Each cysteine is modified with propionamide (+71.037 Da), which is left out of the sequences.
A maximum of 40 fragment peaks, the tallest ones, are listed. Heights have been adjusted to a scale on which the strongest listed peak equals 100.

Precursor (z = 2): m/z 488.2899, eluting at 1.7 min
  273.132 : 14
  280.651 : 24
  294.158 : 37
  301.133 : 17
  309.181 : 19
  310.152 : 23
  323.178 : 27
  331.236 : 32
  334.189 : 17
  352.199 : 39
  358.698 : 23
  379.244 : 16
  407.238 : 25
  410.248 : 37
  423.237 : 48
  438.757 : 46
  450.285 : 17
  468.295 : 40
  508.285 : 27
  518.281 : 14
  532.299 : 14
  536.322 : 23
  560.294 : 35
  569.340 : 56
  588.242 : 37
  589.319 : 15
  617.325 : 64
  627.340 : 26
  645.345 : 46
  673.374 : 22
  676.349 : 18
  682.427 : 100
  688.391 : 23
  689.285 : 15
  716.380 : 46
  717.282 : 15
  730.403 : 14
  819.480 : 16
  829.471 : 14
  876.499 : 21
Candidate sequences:
* VGHLTHALK - firm
Modified residues: none | Molecular formula: C44H74N14O11 | Calculated mass: 974.5661 Da | Precursor error: -0.9 ppm | Matched intensity: 69% | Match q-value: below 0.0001 | Protein: Acetyl-CoA acetyltransferase, mitochondrial (ACAT1, P24752) | Location: 395-403 | Taxon: Homo sapiens | Neutral mass: 974.565 Da | Order not shown by the fragments: none
Peaks accounted for: 331.236: y3; 468.295: y4; 569.340: y5; 682.427: y6; 819.480: y7; 410.248: y7^2+; 876.499: y8; 438.757: y8^2+; 294.158: b3; 407.238: b4; 508.285: b5; 645.345: b6; 323.178: b6^2+; 716.380: b7; 358.698: b7^2+; 829.471: b8; 450.285: y4-H2O; 627.340: b6-H2O; 379.244: a4; 688.391: a7; 310.152: int THA; 334.189: int HLT-H2O; 352.199: int HLT; 423.237: int LTHA

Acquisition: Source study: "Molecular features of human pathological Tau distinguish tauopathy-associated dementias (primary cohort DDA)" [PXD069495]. The sample under study is from Homo sapiens. Sample details: material: cerebral cortex; clinical group: chronic traumatic encephalopathy; extract: sarkosyl-insoluble fraction. Protease used: trypsin. These spectra were measured on timsTOF Pro.